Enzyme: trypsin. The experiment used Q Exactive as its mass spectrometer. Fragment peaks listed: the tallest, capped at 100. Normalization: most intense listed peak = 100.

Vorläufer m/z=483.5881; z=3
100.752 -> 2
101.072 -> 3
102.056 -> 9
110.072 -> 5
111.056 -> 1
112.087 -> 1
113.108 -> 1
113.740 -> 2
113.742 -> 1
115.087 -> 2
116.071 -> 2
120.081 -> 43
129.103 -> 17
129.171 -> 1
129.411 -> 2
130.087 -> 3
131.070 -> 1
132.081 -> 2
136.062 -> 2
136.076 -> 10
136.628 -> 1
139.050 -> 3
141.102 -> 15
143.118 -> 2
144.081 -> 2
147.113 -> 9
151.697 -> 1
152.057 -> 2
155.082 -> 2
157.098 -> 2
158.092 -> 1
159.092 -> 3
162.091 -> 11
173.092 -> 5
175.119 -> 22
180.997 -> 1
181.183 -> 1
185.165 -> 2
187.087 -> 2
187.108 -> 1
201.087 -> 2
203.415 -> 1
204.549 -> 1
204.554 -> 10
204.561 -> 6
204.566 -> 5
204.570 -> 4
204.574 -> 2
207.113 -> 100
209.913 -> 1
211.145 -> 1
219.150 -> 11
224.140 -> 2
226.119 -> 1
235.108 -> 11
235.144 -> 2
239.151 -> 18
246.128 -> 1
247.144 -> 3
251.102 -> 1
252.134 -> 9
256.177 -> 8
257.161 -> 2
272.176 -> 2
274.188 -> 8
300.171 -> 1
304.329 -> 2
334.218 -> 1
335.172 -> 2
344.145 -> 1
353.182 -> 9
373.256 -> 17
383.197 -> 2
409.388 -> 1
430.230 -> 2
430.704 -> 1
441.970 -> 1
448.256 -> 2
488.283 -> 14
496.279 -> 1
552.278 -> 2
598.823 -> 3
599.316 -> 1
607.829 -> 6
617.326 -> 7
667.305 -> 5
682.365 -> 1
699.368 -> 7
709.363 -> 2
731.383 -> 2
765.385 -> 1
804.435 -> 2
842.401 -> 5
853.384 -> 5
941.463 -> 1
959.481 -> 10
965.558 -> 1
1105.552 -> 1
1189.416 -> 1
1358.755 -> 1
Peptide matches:
  SFVRPSGTEDVVR, probability 0.99
Modifications: none
Elemental formula: C62H101N19O21
Calculated mass: 1447.7419 Da
Matched intensity: 53%
Cleavages seen: 8 of 12
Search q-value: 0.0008
Fragment assignments: 102.056 [Imm-E], 112.087 [Imm-R-NH3], 120.081 [Imm-F], 158.092 [y1-NH3], 175.119 [y1], 207.113 [a2], 219.150 [internal-FV-CO], 235.108 [b2], 247.144 [internal-FV], 256.177 [y2-H2O], 257.161 [y2-NH3], 274.188 [y2], 344.145 [internal-EDV], 373.256 [y3], 488.283 [y4], 598.823 [y11-H2O++], 599.316 [y5-H2O], 607.829 [y11++], 617.326 [y5], 731.383 [b7], 941.463 [y9-H2O], 959.481 [y9]